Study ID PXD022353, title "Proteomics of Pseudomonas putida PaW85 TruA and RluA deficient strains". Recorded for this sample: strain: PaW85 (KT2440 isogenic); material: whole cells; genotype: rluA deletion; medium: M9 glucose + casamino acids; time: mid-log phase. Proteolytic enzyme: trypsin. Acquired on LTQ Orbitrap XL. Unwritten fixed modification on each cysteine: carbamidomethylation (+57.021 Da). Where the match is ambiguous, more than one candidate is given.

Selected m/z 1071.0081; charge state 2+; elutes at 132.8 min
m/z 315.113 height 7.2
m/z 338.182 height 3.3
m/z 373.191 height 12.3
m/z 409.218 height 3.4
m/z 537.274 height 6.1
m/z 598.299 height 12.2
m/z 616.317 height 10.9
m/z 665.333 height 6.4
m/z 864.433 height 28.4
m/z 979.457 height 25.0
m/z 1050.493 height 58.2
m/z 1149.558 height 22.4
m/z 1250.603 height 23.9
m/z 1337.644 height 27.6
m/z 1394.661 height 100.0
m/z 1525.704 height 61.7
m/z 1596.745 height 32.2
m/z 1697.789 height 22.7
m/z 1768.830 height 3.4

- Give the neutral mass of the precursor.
  It comes to 2140.002 Da, via (m/z − 1.00728) × 2.

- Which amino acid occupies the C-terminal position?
  R, arginine.

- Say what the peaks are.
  {"338.182": "y2 +YR", "409.218": "y3 +A", "537.274": "y4 +Q", "665.333": "y5 +Q", "864.433": "y7 +AQ", "979.457": "y8 +D", "1050.493": "y9 +A", "1149.558": "y10 +V", "1250.603": "y11 +T", "1337.644": "y12 +S", "1394.661": "y13 +G", "1525.704": "y14 +M", "1596.745": "y15 +A", "1697.789": "y16 +T", "1768.830": "y17 +A", "373.191": "b3 +VLC", "616.317": "b6 +ATA", "598.299": "b6-H2O"}

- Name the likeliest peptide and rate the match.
  VLCATAMGSTVADAQQQAYR
Match confidence: 0.99